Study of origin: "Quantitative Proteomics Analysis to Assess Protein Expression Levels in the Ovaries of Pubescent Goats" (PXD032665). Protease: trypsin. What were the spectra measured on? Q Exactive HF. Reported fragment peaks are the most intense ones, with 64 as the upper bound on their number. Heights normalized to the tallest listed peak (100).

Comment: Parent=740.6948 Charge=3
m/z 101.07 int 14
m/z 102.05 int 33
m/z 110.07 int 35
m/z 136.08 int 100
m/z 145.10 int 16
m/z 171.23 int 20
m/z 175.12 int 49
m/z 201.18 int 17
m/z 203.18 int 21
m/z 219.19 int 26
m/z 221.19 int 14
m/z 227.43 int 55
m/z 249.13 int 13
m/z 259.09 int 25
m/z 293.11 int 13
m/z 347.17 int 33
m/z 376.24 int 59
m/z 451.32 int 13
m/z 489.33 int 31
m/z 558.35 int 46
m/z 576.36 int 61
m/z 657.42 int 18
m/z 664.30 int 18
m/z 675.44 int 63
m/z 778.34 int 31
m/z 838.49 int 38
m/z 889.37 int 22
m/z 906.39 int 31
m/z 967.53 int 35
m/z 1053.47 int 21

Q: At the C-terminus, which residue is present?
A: Arginine, i.e. R.

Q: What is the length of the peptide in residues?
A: Residue count: 17.

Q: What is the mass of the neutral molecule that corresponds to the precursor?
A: 2219.063 Da = 3 × (m/z − 1.00728).

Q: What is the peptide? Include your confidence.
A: (itraq8)-ALSVYEEAFQNTSEGDR
Reliability: 0.99

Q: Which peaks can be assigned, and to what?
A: 101.07 [imm. Q]; 102.05 [imm. E]; 136.08 [imm. Y]; 175.12 [y1]; 259.09 [internal EE]; 293.11 [internal YE]; 347.17 [y3]; 376.24 [b1]; 489.33 [b2]; 558.35 [b3-H2O]; 576.36 [b3]; 657.42 [b4-H2O]; 664.30 [y6]; 675.44 [b4]; 778.34 [y7]; 838.49 [b5]; 889.37 [y8-NH3]; 906.39 [y8]; 967.53 [b6]; 1053.47 [y9]